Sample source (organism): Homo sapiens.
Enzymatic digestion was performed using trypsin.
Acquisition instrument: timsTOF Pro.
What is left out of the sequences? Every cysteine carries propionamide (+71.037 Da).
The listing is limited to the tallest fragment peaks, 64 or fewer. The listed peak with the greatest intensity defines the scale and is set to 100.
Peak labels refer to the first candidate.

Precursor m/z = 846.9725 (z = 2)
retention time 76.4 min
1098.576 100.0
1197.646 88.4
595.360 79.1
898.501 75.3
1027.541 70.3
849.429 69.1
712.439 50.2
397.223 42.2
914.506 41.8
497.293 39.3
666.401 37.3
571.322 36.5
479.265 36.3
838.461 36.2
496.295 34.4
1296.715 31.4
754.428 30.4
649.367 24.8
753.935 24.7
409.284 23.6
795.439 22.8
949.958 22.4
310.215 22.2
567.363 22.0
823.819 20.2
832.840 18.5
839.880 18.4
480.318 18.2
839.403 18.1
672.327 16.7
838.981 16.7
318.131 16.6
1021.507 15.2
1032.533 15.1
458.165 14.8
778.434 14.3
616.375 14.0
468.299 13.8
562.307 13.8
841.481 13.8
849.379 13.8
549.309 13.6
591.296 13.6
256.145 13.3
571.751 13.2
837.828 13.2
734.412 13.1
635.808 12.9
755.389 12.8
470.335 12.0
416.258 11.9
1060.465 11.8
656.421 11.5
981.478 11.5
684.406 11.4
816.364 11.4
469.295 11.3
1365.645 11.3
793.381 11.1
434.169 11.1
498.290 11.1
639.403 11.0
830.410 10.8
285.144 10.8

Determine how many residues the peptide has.
It contains 16 residues.

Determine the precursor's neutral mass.
1691.930 Da, i.e. (m/z − 1.00728) × 2.

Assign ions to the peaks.
y4 at 470.335 | y7 at 712.439 | y8 at 841.481 | y9 at 898.501 | y10 at 1027.541 | y11 at 1098.576 | y12 at 1197.646 | y13 at 1296.715 | y15^2+ at 753.935 | b3 at 397.223 | b4 at 496.295 | b5 at 595.360 | b6 at 666.401 | b7 at 795.439 | a2 at 256.145 | a4 at 468.299 | a5 at 567.363 | precursor-NH3^2+ at 838.461 | int PIV at 310.215 | int PIVV at 409.284 | int PIVVA at 480.318

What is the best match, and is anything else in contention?
WPIVVAEGEGQGPLIK - confident